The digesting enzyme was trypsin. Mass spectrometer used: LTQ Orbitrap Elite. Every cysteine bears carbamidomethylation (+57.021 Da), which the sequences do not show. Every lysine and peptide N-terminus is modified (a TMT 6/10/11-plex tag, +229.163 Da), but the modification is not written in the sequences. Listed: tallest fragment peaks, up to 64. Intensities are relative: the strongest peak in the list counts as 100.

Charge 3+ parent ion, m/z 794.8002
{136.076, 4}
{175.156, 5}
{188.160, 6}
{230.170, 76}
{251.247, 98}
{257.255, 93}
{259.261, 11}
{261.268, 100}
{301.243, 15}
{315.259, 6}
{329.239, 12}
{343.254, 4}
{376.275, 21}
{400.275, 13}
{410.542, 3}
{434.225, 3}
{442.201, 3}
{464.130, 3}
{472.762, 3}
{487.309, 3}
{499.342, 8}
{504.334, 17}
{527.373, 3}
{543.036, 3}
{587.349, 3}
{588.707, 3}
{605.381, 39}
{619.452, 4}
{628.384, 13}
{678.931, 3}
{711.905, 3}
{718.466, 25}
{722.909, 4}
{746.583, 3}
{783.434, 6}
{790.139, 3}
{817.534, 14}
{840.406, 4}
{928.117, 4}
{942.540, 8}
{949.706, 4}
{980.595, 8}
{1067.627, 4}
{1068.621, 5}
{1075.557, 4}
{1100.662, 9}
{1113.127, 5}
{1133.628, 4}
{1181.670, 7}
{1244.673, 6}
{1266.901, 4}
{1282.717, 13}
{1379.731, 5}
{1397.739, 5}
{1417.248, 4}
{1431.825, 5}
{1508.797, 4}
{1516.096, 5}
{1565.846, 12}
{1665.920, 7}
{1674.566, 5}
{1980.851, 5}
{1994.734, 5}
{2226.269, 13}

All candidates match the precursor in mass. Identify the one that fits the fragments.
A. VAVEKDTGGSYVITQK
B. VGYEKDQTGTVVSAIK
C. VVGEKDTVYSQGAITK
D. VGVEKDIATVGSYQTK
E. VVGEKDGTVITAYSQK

A
b and y ion matches: 17 for A, 3 for B, 3 for C, 3 for D and 3 for E.

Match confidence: almost certain
Identified fragments:
intact tag: 230.170
y3: 605.381
y4: 718.466
y1: 376.275
y2: 504.334
a1: 301.243
y5: 817.534
y10: 1282.717
b2: 400.275
b4: 628.384
b11: 1565.846
b1: 329.239
b6: 1100.662
y6: 980.595
b3: 499.342
y9: 1181.670
b11^2: 783.434
y11: 1397.739
y11-18: 1379.731
imm Y: 136.076
y7: 1067.627
y2-17: 487.309